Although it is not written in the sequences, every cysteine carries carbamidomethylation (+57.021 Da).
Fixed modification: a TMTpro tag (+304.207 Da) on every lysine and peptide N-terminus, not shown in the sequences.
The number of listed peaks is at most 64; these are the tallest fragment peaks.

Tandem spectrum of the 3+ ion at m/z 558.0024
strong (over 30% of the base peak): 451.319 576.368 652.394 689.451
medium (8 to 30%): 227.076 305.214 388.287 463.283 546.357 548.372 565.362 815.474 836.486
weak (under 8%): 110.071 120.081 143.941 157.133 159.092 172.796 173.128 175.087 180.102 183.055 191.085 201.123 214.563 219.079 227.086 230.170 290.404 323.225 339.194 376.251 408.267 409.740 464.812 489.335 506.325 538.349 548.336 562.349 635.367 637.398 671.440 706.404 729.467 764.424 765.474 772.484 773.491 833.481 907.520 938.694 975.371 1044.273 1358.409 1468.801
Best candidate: GTLLM[Oxidation]ALSNK, 99%
Modified residues: oxidation on M5; Chemical formula: C61[13C]14H132N14[15N]4O21S; Mass error: -1.9 ppm; Share of listed intensity explained: 69%; Backbone bonds with an ion: 8 of 9; Precursor neutral mass: 1670.985 Da
Ion assignments: y1 (451.319), y2 (565.362), y3 (652.394), y4 (765.474), b2 (463.283), b3 (576.368), b4 (689.451), b5 (836.486), b6 (907.520), y2-NH3 (548.336), y3-NH3 (635.367), b4-H2O (671.440), b5-CH4SO (772.484), a3 (548.372), internal-LS-CO (173.128), internal-M[Oxidation]A-CO (191.085), internal-LS (201.123), internal-M[Oxidation]A (219.079), tag ion (305.214)

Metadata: The digestion used trypsin. Note that the instrument was Orbitrap Exploris 480. Charge deconvolution was applied to those fragments whose charge was readable.